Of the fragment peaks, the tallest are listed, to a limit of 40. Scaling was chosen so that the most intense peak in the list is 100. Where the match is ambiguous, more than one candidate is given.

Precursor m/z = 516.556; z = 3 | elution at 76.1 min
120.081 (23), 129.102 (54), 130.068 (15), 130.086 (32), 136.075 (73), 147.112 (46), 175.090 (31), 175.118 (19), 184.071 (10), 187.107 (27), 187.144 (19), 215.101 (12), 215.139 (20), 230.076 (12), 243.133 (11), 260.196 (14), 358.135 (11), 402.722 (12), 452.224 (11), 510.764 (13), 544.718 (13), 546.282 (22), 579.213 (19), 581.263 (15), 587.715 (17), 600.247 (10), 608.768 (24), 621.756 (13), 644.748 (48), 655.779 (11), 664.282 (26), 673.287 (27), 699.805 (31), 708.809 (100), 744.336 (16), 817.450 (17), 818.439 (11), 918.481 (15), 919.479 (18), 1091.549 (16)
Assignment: MAEAYNMPVENIK + a calcium ion in place of two protons (+37.947 Da) (site open) (40%)
Measured neutral mass: 1546.646 Da
Peak assignments:
y12++ 708.809
immonium Y 136.075
y1-H2O 129.102
y1 147.112
y1-NH3 130.086
a2 175.090
y12-H2O++ 699.805
y11++ 673.287
y11-H2O++ 664.282
y10++ 608.768
y2 260.196

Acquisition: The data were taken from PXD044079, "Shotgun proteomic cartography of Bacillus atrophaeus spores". The biological material was derived from Bacillus atrophaeus ATCC 9372. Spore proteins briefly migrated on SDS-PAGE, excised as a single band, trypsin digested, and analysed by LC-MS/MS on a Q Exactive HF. Digestion enzyme: trypsin. Instrument used: Q Exactive HF.